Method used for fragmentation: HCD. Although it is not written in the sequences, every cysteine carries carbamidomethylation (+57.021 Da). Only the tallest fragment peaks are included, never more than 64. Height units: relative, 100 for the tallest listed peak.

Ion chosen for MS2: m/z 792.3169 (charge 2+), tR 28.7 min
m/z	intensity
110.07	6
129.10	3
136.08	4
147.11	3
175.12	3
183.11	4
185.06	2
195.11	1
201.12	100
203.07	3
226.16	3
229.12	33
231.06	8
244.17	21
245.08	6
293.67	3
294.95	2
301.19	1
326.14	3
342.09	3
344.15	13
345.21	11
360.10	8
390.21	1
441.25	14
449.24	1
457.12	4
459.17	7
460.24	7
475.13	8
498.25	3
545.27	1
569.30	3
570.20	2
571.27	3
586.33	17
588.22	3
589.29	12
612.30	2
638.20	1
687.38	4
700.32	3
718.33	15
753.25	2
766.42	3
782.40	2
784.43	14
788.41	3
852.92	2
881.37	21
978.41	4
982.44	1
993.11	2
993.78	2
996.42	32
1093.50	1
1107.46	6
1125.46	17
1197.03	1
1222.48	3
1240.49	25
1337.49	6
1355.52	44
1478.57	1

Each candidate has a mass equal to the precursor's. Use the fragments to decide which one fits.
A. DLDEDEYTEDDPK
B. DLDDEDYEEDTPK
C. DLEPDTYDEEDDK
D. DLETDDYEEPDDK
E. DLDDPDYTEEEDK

B, peptide DLDDEDYEEDTPK. The matched b and y ions number 8 for A, 14 for B, 3 for C, 3 for D and 7 for E.

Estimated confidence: 0.99
Assignments:
  129.10 y1-H2O
  136.08 immonium Y
  147.11 y1
  201.12 a2
  203.07 internal-DD-CO
  226.16 y2-H2O
  229.12 b2
  231.06 internal-DD
  244.17 y2
  245.08 internal-DE
  326.14 b3-H2O
  342.09 internal-DDE-H2O
  344.15 b3
  345.21 y3
  360.10 internal-DDE
  459.17 b4
  460.24 y4
  570.20 b5-H2O
  571.27 y5-H2O
  588.22 b5
  589.29 y5
  700.32 y6-H2O
  718.33 y6
  978.41 y8-H2O
  996.42 y8
  1107.46 y9-H2O
  1125.46 y9
  1222.48 y10-H2O
  1240.49 y10
  1337.49 y11-H2O
  1355.52 y11